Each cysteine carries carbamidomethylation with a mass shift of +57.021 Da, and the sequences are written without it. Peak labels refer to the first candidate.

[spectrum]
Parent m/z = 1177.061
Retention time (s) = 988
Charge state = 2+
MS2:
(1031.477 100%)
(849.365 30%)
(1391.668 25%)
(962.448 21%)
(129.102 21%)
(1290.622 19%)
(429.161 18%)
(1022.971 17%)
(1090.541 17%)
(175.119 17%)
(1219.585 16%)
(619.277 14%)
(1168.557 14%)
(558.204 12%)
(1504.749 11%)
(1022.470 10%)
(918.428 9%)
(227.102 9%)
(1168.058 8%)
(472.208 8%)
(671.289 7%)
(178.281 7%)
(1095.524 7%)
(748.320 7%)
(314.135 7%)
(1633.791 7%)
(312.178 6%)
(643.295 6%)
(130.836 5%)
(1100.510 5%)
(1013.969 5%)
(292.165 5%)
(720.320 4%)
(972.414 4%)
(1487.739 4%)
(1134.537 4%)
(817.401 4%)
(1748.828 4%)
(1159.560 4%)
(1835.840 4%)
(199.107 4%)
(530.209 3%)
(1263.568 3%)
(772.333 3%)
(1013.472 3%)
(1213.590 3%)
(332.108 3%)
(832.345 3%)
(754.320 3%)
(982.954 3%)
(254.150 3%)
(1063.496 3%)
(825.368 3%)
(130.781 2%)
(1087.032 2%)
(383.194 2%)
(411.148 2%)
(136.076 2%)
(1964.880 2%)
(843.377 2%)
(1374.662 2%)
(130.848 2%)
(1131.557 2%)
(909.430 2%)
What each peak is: 175.119 [y_1 +R]; 312.178 [y_2 +H]; 472.208 [y_3 +C]; 619.277 [y_4 +F]; 748.320 [y_5 +E]; 1090.541 [y_8 +KIT]; 1219.585 [y_9 +E]; 1290.622 [y_10 +A]; 1633.791 [y_13 +ELT]; 817.401 [y_13++]; 1748.828 [y_14 +D]; 1835.840 [y_15 +S]; 918.428 [y_15++]; 1964.880 [y_16 +E]; 982.954 [y_16++]; 1031.477 [y_17++ +P]; 1095.524 [y_18++ +K]; 292.165 [b_2 +YK]; 720.320 [b_6]; 849.365 [b_7 +E]; 962.448 [b_8 +L]; 1063.496 [b_9 +T]; 1134.537 [b_10 +A]; 1263.568 [b_11 +E]; 1391.668 [b_12 +K]; 1504.749 [b_13 +I]; 909.430 [y_15-H2O++]; 1022.470 [y_17-H2O++]; 1022.971 [y_17-NH3++]; 832.345 [b_7-NH3]; 1487.739 [b_13-NH3]; 1168.058 [prec-H2O++]; 1168.557 [prec-NH3++]; 199.107 [int. PE-CO]; 227.102 [int. PE]; 314.135 [int. PES]; 332.108 [int. ESD]; 429.161 [int. PESD]; 558.204 [int. PESDE]; 671.289 [int. PESDEL]; 136.076 [Imm-Y]
Ranked matches:
1) YKPESDELTAEKITEFCHR 99%
Mods: only the fixed ones | Formula: C102H157N27O35S | Theoretical neutral mass: 2352.1056 Da | Matched intensity: 83% | Backbone bonds with an ion: 18 of 18 | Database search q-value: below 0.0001 | Neutral mass: 2352.107 Da | Residues whose order the peaks leave open: none

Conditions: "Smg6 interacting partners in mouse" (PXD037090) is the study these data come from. Organism(s): Mus musculus. Sample details: material: chromatoid body from testis; genotype: Smg6 germ-cell conditional knockout (Ngn3-Cre); extract: DDX4 immunoprecipitation (chromatoid body isolation). The protease used was trypsin. Tandem mass spectra were obtained on LTQ Orbitrap Elite by means of HCD fragmentation.